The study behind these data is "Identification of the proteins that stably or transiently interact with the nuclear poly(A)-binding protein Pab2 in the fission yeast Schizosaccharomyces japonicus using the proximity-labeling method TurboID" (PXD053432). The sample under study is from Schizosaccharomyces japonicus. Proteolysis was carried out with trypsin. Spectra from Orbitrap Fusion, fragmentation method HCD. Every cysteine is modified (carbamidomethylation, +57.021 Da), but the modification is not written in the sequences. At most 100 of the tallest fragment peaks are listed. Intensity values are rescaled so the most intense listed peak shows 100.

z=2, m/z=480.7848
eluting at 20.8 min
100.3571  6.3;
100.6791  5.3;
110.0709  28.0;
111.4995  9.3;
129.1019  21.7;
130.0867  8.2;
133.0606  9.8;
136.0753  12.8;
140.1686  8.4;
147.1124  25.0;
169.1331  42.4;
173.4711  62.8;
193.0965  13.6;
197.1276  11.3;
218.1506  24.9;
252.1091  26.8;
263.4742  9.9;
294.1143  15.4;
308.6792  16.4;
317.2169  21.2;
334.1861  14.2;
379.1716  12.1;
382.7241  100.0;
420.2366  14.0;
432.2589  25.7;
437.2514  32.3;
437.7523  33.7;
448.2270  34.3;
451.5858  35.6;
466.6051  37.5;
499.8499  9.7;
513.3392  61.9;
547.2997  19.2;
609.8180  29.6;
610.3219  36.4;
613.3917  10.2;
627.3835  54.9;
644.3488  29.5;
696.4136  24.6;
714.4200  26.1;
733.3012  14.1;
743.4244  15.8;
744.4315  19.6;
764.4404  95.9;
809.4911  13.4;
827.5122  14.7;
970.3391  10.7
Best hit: PVHNPVVAK
How sure: 99%
Other possibilities: nothing close
Molecular formula: C44H73N13O11 | Calculated monoisotopic mass: 959.5553 Da | Mass error: -0.2 ppm | Intensity explained: 54% | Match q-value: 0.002 | Protein: Elongation factor 3 (tef3, B6K119) | Precursor neutral mass: 959.555 Da | Cleavage: one end was not made by the enzyme | Residues the ladder does not order: P5-V6
Peak identities: 147.1124 -> y1, 218.1506 -> y2, 317.2169 -> y3, 513.3392 -> y5, 627.3835 -> y6, 764.4404 -> y7, 382.7241 -> y7^2+, 432.2589 -> y8^2+, 197.1276 -> b2, 334.1861 -> b3, 448.2270 -> b4, 644.3488 -> b6, 743.4244 -> b7, 129.1019 -> y1-H2O, 130.0867 -> y1-NH3, 169.1331 -> a2, 420.2366 -> a4, 252.1091 -> int(HN), 110.0709 -> immonium H